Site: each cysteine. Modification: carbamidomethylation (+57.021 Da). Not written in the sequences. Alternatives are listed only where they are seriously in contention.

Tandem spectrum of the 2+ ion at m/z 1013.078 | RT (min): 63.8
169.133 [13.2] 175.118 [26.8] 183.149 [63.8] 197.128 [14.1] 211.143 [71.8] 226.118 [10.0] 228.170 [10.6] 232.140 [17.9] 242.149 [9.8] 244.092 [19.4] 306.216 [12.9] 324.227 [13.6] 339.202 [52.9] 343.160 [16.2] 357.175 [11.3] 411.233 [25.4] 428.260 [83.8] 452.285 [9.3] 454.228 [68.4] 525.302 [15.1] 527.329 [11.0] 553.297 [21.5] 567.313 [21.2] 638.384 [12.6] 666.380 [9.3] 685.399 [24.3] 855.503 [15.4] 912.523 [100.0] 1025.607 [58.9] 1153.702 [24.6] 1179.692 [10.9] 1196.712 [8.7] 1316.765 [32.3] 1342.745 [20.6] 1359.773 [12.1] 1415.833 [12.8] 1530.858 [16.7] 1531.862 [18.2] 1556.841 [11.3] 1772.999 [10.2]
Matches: {"LPLQDVYK[+43.0058]IGGIGTVPVGR": "90%"}
Formula: C92H153N25O26; Calculated mass: 2024.1419 Da; Bonds covered: 14 of 18; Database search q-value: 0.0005; Neutral mass: 2024.141 Da; Order taken from the database: L1-P2, G11-I12, G13-T14, P16-V17
Labelled peaks:
ion	m/z
int VP-CO	169.133
y1	175.118
a2	183.149
int VP	197.128
b2	211.143
y2	232.140
int LQ	242.149
int QD	244.092
b3-H2O	306.216
b3	324.227
int PLQ	339.202
int QDV	343.160
int LQD	357.175
y4-NH3	411.233
y4	428.260
b4	452.285
int PLQD	454.228
y5	527.329
int PLQDV	553.297
b5	567.313
a6	638.384
b6	666.380
y7	685.399
y9	855.503
y10	912.523
y11	1025.607
y12-NH3	1179.692
y12	1196.712
y13-NH3	1342.745
y13	1359.773
y15-NH3	1556.841

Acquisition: Cleavage enzyme: trypsin. Fragmentation method: HCD.